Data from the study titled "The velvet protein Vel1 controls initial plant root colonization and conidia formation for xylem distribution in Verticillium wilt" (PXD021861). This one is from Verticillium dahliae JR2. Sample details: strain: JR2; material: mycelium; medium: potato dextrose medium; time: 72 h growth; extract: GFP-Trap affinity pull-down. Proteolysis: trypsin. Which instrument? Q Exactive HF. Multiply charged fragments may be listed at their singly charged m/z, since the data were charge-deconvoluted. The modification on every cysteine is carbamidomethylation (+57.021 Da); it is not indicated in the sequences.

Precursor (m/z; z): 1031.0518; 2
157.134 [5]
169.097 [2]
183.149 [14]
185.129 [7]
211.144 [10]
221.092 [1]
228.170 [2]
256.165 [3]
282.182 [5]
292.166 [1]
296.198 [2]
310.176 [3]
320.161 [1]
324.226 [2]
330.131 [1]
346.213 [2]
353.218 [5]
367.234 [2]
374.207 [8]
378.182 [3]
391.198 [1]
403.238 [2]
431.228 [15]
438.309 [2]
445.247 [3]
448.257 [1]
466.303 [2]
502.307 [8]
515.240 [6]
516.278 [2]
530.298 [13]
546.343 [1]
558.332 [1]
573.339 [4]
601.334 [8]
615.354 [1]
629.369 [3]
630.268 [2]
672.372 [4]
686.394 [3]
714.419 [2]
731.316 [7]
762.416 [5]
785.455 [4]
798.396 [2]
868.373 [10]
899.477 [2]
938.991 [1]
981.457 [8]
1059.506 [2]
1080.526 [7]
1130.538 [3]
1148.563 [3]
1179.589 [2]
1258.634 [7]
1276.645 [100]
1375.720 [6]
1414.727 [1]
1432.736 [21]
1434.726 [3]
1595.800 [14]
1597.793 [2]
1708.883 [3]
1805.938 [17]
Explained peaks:
y3 +CAK 378.18
y4 +H 515.24
y5 +D 630.27
y6 +T 731.32
y7 +H 868.37
y8 +L 981.46
y9 +V 1080.53
y10 +V 1179.59
y11 +P 1276.65
y12 +V 1375.72
y13 +G 1432.74
y14 +Y 1595.80
y14++ 798.40
y15 +I 1708.88
y16 +P 1805.94
y17++ +A 938.99
b2 +AI 185.13
b3 +A 256.17
b4 +P 353.22
b5 +I 466.30
b6 +Y 629.37
b7 +G 686.39
b8 +V 785.46
y11-H2O 1258.63
y13-H2O 1414.73
a2 157.13
a3 228.17
a5 438.31
internal AP 169.10
internal PI-CO 183.15
internal PI 211.14
internal YG 221.09
internal IAP 282.18
internal VPV 296.20
internal YGV 320.16
internal PIY 374.21
internal PIYG 431.23
internal APIY 445.25
internal PIYGV 530.30
internal PVVLH 546.34
Top hit: AIAPIYGVPVVLHTDHCAK (prob. 99%)
Modifications: only the fixed ones
Chemical formula: C94H149N25O25S
Calculated monoisotopic mass: 2060.0877 Da
Precursor mass error: +0.6 ppm
Bond coverage: 15 of 18
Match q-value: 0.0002
Organism: Verticillium dahliae
Precursor neutral mass: 2060.089 Da
Order not shown by the fragments: A1-I2, C17-K19